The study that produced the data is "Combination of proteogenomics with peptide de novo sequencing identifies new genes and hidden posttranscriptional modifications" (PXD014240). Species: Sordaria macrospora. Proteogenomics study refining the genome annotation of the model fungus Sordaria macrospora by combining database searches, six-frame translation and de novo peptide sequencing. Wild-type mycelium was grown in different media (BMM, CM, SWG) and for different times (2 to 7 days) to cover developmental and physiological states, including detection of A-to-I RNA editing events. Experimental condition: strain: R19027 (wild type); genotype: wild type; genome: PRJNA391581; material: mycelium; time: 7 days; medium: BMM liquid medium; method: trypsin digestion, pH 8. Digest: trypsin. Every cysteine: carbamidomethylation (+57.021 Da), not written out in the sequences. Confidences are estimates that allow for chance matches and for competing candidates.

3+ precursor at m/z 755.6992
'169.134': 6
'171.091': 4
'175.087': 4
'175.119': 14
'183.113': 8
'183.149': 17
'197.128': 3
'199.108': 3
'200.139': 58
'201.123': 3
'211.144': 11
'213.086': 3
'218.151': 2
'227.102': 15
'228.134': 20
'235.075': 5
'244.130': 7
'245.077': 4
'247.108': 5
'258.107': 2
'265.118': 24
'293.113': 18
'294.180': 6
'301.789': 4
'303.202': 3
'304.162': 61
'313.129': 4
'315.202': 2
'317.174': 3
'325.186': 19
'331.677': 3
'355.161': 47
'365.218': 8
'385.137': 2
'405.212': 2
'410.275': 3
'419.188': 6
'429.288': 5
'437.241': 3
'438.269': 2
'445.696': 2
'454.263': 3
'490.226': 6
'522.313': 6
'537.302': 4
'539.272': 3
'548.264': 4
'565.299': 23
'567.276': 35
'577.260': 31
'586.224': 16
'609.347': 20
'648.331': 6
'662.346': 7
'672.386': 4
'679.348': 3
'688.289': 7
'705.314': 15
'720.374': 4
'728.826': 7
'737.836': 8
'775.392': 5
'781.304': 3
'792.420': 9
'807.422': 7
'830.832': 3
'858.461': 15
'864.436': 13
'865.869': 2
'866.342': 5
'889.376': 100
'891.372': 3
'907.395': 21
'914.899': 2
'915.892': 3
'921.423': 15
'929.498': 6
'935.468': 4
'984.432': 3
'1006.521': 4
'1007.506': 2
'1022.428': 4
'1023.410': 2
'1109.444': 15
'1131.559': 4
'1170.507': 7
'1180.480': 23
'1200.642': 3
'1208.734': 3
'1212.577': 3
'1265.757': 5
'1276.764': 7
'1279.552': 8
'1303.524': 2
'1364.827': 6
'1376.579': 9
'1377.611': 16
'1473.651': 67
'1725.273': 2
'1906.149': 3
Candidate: NLPLPEQPPVASDW(ox)QSADER
Match probability: 90%
PTMs: oxidation on W14
Formula: C98H149N27O35
Calculated mass: 2264.0709 Da
Error: +2.1 ppm
Cleavages seen: 16 of 19
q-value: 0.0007
Protein's organism: Sordaria macrospora
Fragment matches: 175.119 -> y1, 304.162 -> y2, 419.188 -> y3, 490.226 -> y4, 577.260 -> y5, 705.314 -> y6, 907.395 -> y7, 1022.428 -> y8, 1109.444 -> y9, 1180.480 -> y10, 1279.552 -> y11, 1473.651 -> y13, 865.869 -> y15²⁺, 228.134 -> b2, 325.186 -> b3, 438.269 -> b4, 792.420 -> b7, 688.289 -> y6-NH3, 889.376 -> y7-H2O, 728.826 -> y13-NH3²⁺, 775.392 -> b7-NH3, 200.139 -> a2, 410.275 -> a4, 169.134 -> internal PV-CO, 183.149 -> internal LP-CO, 197.128 -> internal PV, 199.108 -> internal PE-CO, 211.144 -> internal LP, 227.102 -> internal PE, 245.077 -> internal DE, 258.107 -> internal EQ, 294.180 -> internal PPV, 355.161 -> internal PEQ, 365.218 -> internal PPVA, 437.241 -> internal PLPE, 565.299 -> internal PLPEQ, 567.276 -> internal PPVASD, 648.331 -> internal PEQPPV, 662.346 -> internal PLPEQP